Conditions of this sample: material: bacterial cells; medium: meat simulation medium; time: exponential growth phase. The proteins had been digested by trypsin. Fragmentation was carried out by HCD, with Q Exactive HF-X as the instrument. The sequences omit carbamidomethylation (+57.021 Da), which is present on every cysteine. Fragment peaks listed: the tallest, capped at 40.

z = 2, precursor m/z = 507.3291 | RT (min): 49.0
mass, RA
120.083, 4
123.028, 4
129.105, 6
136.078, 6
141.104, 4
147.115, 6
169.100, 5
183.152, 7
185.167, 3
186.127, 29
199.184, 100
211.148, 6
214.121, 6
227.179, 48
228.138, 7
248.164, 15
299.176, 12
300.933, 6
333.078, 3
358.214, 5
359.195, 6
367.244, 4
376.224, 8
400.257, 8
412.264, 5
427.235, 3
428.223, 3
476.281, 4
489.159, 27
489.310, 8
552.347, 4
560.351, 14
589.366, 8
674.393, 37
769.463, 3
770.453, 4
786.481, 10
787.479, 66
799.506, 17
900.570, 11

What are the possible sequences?
LLLNALQTK (0.99)

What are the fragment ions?
147.115: y1, 248.164: y2, 376.224: y3, 489.310: y4, 560.351: y5, 674.393: y6, 787.479: y7, 900.570: y8, 227.179: b2, 129.105: y1-18, 358.214: y3-18, 359.195: y3-17, 769.463: y7-18, 770.453: y7-17, 199.184: a2, 228.138: internal-LN, 299.176: internal-LNA, 412.264: internal-LLNA, 427.235: internal-NALQ

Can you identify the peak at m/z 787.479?
m/z 787.479 = y7; the last 7 residues (LNALQTK), charge 1+.

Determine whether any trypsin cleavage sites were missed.
Zero missed sites.

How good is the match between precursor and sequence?
Expected m/z 507.3213; deviation +15.3 ppm.

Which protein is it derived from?
Lipid II isoglutaminyl synthase (glutamine-hydrolyzing) subunit GatD (gatD, A0A2X0RZ09, Brochothrix thermosphacta), residues 207 to 215.